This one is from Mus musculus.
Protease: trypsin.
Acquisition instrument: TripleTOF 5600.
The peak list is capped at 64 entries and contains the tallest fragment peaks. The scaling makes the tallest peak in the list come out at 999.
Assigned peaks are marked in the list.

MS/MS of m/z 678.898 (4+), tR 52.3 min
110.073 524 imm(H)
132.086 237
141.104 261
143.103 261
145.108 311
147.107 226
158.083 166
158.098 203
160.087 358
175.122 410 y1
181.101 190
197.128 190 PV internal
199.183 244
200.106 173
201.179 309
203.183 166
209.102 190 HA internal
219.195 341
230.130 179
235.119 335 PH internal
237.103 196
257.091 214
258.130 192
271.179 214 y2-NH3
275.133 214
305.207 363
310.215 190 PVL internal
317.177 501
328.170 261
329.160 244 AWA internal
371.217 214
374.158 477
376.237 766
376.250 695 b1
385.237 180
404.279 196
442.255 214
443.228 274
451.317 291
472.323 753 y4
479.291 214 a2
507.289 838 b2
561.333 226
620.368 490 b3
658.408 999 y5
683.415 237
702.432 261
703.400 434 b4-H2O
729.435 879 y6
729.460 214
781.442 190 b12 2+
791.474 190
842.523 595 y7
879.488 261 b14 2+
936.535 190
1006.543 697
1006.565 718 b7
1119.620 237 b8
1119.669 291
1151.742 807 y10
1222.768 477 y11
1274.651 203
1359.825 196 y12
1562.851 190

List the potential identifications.
[iTRAQ8plex]-AMLTLGDIPHHAPVLLAWALLR
ID confidence: 0.99

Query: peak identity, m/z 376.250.
The identity of the m/z 376.250 peak is b1: the first residue (A), charge 1+.

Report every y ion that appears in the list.
y1, y4, y5, y6, y7, y10, y11 and y12.